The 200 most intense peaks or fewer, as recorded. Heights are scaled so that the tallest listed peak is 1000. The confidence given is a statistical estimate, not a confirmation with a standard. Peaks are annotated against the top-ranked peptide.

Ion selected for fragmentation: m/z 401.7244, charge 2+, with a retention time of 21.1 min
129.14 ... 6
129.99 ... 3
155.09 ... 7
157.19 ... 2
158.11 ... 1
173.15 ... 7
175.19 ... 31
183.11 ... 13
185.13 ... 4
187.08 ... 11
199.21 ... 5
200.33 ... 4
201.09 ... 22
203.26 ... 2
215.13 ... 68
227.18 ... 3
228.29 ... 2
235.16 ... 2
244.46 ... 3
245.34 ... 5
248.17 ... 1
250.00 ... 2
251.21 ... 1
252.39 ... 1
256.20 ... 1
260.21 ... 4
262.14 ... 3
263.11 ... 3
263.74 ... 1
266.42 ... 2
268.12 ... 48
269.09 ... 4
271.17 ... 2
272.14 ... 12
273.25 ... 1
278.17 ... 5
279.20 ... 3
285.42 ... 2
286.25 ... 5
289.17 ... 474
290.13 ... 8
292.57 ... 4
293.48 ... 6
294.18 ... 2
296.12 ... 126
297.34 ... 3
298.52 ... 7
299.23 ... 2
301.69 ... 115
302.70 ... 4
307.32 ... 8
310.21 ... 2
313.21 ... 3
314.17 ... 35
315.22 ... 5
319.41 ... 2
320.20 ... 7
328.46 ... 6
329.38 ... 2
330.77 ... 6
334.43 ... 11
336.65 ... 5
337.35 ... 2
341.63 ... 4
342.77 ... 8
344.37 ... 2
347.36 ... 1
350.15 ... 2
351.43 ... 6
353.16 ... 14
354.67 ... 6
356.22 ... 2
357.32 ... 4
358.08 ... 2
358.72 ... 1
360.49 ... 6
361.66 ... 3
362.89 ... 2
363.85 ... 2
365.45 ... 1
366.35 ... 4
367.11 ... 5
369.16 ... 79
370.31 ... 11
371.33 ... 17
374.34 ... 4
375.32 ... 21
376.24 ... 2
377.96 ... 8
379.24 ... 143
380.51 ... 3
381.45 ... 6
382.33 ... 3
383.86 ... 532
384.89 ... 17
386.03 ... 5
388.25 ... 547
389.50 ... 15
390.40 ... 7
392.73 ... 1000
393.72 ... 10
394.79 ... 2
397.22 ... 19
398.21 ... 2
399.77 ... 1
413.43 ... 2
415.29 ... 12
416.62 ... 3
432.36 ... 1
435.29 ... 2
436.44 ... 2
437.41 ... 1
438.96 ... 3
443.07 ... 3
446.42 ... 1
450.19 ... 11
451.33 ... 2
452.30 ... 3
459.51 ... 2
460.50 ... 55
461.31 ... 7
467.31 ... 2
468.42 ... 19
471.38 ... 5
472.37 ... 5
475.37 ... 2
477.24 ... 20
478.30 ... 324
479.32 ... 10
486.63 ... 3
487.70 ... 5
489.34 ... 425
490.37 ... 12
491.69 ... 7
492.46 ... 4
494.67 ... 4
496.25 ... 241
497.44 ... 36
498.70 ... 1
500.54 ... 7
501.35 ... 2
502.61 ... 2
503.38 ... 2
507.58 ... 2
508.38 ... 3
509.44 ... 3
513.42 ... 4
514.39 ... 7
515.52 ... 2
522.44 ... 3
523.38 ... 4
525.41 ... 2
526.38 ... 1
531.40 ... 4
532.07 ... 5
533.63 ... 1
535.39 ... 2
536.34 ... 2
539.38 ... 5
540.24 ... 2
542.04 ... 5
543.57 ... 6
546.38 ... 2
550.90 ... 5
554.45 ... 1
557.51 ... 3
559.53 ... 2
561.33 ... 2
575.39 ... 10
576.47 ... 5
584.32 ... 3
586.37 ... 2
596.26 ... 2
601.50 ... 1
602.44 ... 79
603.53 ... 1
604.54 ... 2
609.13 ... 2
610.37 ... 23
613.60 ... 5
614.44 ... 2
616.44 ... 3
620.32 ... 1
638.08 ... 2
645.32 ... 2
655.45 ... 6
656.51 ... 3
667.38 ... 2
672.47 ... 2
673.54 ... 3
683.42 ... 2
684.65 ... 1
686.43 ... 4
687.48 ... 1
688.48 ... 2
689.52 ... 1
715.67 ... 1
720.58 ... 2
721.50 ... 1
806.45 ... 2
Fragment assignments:
175.19  y(1)
201.09  b(2)
289.17  y(2)
296.12  b(3)-H2O
301.69  y(5)^2+
314.17  b(3)
388.25  y(3)
392.73  precursor-H2O^2+
489.34  y(4)
490.37  y(4) 13C
496.25  b(5)-H2O
497.44  b(5)-H2O 13C
602.44  y(5)
603.53  y(5) 13C
610.37  b(6)-H2O
Top candidate: EALTVNR (confidence 99%)
Precursor mass error: -0.3 ppm
Matched intensity: 61%
Bonds covered: 5 of 6
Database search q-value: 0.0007
Neutral mass: 801.434 Da

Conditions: Sample details: medium: YCFA medium. Proteins were cut into peptides with trypsin. Fragment ions were generated by CID. Fragment masses are of low resolution, good to about 0.5 m/z.